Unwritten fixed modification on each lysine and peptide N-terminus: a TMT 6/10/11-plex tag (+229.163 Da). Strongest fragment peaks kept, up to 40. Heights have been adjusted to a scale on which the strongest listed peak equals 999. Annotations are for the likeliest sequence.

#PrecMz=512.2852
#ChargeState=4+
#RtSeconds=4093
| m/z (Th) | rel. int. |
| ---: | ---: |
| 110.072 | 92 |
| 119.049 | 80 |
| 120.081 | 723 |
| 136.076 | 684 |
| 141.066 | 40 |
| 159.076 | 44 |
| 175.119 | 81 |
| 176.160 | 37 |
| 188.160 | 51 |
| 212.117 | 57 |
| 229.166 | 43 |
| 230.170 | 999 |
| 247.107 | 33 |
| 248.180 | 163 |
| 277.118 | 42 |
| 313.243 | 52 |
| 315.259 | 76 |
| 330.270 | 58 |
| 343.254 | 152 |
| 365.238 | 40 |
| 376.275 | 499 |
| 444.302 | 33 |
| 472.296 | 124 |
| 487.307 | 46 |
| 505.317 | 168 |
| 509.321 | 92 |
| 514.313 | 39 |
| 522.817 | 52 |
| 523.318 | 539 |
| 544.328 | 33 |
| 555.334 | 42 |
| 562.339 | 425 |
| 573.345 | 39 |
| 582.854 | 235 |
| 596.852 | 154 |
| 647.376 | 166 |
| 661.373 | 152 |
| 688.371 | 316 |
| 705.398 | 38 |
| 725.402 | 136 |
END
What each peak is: y1 +K 376.275; y2 +E 505.317; y3 +G 562.339; y4 +Y 725.402; b1 +L 343.254; b2 +E 472.296; b3 +T 573.345; b4 +D 688.371; b5^2 +K 523.318; b6^2 +F 596.852; b7^2 +E 661.373; y2-H2O 487.307; y3-H2O 544.328; b3-H2O 555.334; b5-H2O^2 514.313; a1 315.259; a2 444.302; int. FE 277.118; Imm-F 120.081; Imm-Y 136.076; whole tag 230.170
First choice: LETDKFEYGEK (almost certain, 99%)
Molecular formula: C85[13C]12H151N16[15N]3O28
Precursor mass error: -8.4 ppm
Intensity explained: 79%
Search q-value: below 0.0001
Observed mass: 2045.112 Da

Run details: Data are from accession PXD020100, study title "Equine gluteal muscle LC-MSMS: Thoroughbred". Organism of origin: Equus caballus. Experimental condition: strain: Thoroughbred; material: gluteus medius muscle; mixed groups: 5 RER-susceptible and 5 control horses in one TMT11 multiplex. The digesting enzyme was trypsin. Instrument | Q Exactive HF.